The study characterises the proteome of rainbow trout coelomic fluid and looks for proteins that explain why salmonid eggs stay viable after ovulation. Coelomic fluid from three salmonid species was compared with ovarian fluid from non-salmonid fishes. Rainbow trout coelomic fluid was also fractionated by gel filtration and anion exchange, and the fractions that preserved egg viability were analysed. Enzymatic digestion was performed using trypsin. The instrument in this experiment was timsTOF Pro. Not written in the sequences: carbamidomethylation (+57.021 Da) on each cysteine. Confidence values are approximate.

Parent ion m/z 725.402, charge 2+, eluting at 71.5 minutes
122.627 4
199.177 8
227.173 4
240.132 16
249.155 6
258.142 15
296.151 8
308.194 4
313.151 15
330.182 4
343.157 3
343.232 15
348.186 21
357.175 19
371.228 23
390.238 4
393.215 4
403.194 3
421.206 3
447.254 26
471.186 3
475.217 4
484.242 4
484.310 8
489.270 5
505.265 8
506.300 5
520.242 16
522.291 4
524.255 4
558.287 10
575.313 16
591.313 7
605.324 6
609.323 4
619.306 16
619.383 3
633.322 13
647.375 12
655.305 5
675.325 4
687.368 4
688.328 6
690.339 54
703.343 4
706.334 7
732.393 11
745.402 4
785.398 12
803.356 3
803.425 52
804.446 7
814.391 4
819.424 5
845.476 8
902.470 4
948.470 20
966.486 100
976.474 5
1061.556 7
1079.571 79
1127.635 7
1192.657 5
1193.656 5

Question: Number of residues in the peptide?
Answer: Number of residues: 13.

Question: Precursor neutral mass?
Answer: Neutral mass: 1448.789 Da; formula: (m/z − 1.00728) × 2.

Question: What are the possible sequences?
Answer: GSLIIYLDQVSNK, probability 99%

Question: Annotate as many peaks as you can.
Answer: 227.173: LI internal | 240.132: b3-H2O+ | 258.142: b3+ | 343.157: DQV internal | 343.232: a4+ | 348.186: y3+ | 357.175: LDQ internal | 371.228: b4+ | 390.238: IIY internal | 447.254: y4+ | 484.310: b5+ | 505.265: IYLD internal | 520.242: YLDQ internal | 558.287: y5-NH3+ | 575.313: y5+ | 619.383: a6+ | 647.375: b6+ | 690.339: y6+ | 803.425: y7+ | 948.470: y8-H2O+ | 966.486: y8+ | 1061.556: y9-H2O+ | 1079.571: y9+ | 1192.657: y10+ | 1193.656: y10+ isotope

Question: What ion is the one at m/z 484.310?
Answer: m/z 484.310 is assigned as b5+, that is, the first 5 residues (GSLII), charge 1+.

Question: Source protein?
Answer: Complement C3 (GSONMT00020946001, A0A060XVF4, Oncorhynchus mykiss), residues 1432 to 1444; it is shared, with other genes numbering 4.

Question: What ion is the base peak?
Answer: The peak at m/z 966.486 is the ion y8+, which here means the last 8 residues (YLDQVSNK), charge 1+.